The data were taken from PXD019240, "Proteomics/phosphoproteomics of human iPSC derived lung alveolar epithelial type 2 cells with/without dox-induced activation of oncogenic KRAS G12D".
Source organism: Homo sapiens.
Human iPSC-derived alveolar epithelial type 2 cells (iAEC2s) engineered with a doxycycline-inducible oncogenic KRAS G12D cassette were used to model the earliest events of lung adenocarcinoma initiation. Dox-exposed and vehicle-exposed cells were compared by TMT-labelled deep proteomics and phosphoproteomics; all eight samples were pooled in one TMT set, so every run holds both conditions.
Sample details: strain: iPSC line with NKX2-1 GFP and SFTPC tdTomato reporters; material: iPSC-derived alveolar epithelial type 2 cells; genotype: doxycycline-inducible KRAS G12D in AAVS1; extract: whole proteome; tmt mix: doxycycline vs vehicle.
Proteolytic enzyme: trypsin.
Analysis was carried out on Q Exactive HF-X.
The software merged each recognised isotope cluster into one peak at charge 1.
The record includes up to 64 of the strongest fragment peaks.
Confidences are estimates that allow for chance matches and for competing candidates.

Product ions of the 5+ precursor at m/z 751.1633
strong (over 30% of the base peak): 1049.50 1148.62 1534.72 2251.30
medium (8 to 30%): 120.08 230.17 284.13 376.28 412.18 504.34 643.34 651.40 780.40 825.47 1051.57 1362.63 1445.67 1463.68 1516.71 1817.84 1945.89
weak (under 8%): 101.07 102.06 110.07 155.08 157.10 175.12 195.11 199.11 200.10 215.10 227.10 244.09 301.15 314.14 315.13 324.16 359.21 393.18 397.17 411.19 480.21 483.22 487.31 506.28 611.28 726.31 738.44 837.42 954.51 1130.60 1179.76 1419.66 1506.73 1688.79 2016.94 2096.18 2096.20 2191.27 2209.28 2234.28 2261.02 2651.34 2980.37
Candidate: [+229.1629]-EFHHGPDPTDTAPGEQAQDVASSPPESSFQK[+229.1629] - very strong, 99%
Modifications: a TMT 6/10/11-plex tag on the N-terminus and a TMT 6/10/11-plex tag on K31 | Elemental formula: C157[13C]8H245N41[15N]2O57 | Theoretical neutral mass: 3750.7804 Da | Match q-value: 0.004 | From protein: Endoplasmic reticulum resident protein 44 (ERP44, Q9BS26) | Order not fixed by the main ion series: P6-D7, P8-D10, P13-G14, Q18-S23
Explained peaks: 376.28 = y1, 504.34 = y2, 651.40 = y3, 738.44 = y4, 825.47 = y5, 954.51 = y6, 1051.57 = y7, 1148.62 = y8, 359.21 = b1, 506.28 = b2, 643.34 = b3, 780.40 = b4, 837.42 = b5, 1049.50 = b7, 1362.63 = b10, 1463.68 = b11, 1534.72 = b12, 1688.79 = b14, 1817.84 = b15, 1945.89 = b16, 2016.94 = b17, 487.31 = y2-NH3, 1130.60 = y8-H2O, 1445.67 = b11-H2O, 1516.71 = b12-H2O, 1506.73 = a12, 155.08 = int GP, 195.11 = int PP, 199.11 = int PT, 200.10 = int QA, 215.10 = int DV, 227.10 = int PE, 244.09 = int QD, 284.13 = int PGE, 314.14 = int DPT, 315.13 = int GEQ, 324.16 = int PPE, 411.19 = int PDPT, 412.18 = int PGEQ, 483.22 = int PGEQA, 611.28 = int PGEQAQ, 101.07 = Q immonium, 102.06 = E immonium, 110.07 = H immonium, 120.08 = F immonium, 230.17 = intact tag